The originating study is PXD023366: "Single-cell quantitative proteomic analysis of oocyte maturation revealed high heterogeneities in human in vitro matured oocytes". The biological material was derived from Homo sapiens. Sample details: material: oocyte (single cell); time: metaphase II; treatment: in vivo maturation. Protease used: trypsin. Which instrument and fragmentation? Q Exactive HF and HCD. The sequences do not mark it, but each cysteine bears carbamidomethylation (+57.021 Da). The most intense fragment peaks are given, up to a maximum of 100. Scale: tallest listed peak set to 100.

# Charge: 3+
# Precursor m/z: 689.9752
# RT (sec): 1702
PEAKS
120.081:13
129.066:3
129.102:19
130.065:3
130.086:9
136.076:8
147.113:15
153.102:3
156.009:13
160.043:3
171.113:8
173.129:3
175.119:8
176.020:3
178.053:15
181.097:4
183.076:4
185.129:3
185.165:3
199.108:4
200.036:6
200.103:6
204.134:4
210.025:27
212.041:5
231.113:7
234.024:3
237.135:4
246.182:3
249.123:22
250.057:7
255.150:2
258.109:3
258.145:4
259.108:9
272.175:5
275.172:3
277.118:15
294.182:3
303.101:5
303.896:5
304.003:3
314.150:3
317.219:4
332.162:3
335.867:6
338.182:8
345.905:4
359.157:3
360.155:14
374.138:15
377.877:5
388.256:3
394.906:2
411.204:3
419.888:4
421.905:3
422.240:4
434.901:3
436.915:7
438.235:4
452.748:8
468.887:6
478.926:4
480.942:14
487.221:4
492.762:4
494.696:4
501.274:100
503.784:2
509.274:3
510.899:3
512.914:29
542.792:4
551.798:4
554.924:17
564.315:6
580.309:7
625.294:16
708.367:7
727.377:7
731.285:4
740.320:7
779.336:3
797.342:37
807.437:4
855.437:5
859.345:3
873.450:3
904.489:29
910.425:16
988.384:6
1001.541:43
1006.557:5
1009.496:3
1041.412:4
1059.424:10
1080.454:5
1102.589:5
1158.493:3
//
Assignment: AGETQEDQEAVLGDGTEYR (0.99)
Modified residues: none | Chemical formula: C84H130N24O37 | Monoisotopic mass: 2066.9029 Da | Precursor mass error: +0.4 ppm | Explained intensity: 18% | Species: Homo sapiens | Precursor neutral mass: 2066.904 Da
Marked peaks: {"129.066": "b2+", "136.076": "Y immonium", "175.119": "y1+", "258.109": "b3+", "338.182": "y2+", "359.157": "b4+", "487.221": "b5+", "625.294": "y5+", "731.285": "b7+", "740.320": "y6+", "779.336": "y7-H2O+", "797.342": "y7+", "859.345": "b8+", "910.425": "y8+", "988.384": "b9+", "1009.496": "y9+", "1041.412": "b10-H2O+", "1059.424": "b10+", "1158.493": "b11+"}
Another precursor seems to contribute: EFTPPVQAAYQK [z=2] - y1+ 147.113, y2+ 275.172, b2+ 277.118, y3+ 438.235, y4+ 509.274, y5+ 580.309, y6+ 708.367, y7+ 807.437, y8+ 904.489, y9+ 1001.541, y10+ 1102.589